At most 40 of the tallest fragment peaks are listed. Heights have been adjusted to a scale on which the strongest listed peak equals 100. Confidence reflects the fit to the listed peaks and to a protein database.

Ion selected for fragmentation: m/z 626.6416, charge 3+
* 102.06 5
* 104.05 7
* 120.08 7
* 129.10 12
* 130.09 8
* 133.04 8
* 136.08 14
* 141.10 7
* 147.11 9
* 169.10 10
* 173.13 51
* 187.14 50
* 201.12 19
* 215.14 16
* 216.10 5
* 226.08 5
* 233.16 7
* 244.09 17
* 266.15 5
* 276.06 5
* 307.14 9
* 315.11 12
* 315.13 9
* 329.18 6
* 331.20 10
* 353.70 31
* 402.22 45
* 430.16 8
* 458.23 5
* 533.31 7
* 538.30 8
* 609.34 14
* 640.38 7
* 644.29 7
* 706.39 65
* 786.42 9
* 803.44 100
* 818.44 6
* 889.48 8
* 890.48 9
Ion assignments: 102.06 -> imm. E; 133.04 -> imm. C(cam); 136.08 -> imm. Y; 141.10 -> int PA-28; 169.10 -> int PA; 173.13 -> int TV-28; 187.14 -> a2; 201.12 -> int TV; 215.14 -> b2; 216.10 -> int NE-28; 226.08 -> int NE-18; 244.09 -> int NE; 266.15 -> int PPA; 276.06 -> int DC(+57.02); 315.13 -> int NEA; 329.18 -> b3; 353.70 -> y6^2+; 402.22 -> y7^2+; 430.16 -> int NEAD; 458.23 -> b4; 538.30 -> y4; 609.34 -> y5; 644.29 -> b6; 706.39 -> y6; 786.42 -> y7-17; 803.44 -> y7
Peptide matches:
1. TLNEADC(+57.02)ATVPPAIRSY (secure)
Formula: C80H128N22O28S
Calculated mass: 1876.8989 Da
Protein match: Succinate dehydrogenase [ubiquinone] flavoprotein subunit, mitochondrial (Sdha, Q8K2B3)
Residues the ladder does not order: T1-L2, A5-D6, C7-V10, I14-Y17

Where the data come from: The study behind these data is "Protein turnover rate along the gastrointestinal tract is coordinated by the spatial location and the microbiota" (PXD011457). Source organism: Mus musculus. Experimental condition: fraction: SAX fraction pH 11. Proteins were digested with trypsin. Fragmentation method: HCD.